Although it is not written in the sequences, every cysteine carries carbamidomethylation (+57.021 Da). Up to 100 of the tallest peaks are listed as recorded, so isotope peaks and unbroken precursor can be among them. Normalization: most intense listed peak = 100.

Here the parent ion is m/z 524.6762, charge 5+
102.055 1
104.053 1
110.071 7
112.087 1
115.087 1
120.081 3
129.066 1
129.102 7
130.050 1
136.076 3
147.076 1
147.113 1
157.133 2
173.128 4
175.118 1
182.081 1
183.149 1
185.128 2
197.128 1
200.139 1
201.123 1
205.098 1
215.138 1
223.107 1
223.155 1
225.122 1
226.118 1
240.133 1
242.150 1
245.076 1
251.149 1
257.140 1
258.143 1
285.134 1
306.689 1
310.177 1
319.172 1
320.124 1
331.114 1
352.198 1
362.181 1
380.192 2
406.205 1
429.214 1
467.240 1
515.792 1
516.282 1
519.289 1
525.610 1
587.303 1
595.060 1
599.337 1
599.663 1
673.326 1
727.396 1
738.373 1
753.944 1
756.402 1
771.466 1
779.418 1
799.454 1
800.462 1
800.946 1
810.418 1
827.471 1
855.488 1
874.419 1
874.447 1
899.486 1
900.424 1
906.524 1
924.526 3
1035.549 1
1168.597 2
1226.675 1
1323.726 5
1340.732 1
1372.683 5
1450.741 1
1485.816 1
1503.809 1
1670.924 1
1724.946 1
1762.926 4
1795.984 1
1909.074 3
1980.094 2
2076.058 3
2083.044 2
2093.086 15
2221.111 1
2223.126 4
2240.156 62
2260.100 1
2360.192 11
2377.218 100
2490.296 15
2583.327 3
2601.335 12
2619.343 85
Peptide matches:
* (ac)-SIHFSSRSTAYPGRGAQVRLSSGR: fairly confident
Chemical formula: C111H179N39O35
Precursor error: +0.8 ppm
Matched intensity: 84%
Cleavages seen: 11 of 23
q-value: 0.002
Protein match: Keratin, type II cytoskeletal 7 (Krt7, Q9DCV7)
Location: 2-25
Measured neutral mass: 2618.345 Da
Peak assignments: 102.055 (a1) | 110.071 (imm H) | 112.087 (imm R-NH3) | 120.081 (imm F) | 129.066 (internal GA) | 130.050 (b1) | 136.076 (imm Y) | 173.128 (internal LS-CO) | 175.118 (y1) | 201.123 (internal LS) | 215.138 (a2) | 223.155 (internal IH-CO) | 225.122 (b2-H2O) | 251.149 (internal IH) | 257.140 (internal HF-CO) | 285.134 (internal HF) | 319.172 (y3) | 352.198 (a3) | 362.181 (b3-H2O) | 380.192 (b3) | 406.205 (y4) | 429.214 (b7++) | 515.792 (y10++) | 519.289 (y5) | 779.418 (y15-NH3++) | 1226.675 (y12-NH3) | 1323.726 (y13-NH3) | 1503.809 (y14) | 1762.926 (y17) | 2076.058 (y20-NH3) | 2083.044 (b19-H2O) | 2093.086 (y20) | 2223.126 (y21-NH3) | 2240.156 (y21) | 2360.192 (y22-NH3) | 2377.218 (y22) | 2490.296 (y23) | 2619.343 (parent)

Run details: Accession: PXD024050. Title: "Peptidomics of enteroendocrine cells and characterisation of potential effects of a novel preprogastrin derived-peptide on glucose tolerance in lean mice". Sample organism: Mus musculus. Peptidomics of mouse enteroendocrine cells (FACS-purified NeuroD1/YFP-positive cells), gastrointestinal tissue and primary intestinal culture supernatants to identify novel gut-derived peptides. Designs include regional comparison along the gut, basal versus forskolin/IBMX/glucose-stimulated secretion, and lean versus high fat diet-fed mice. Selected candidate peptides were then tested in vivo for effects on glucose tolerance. These are peptides measured without any protease digest. Instrument used: Q Exactive.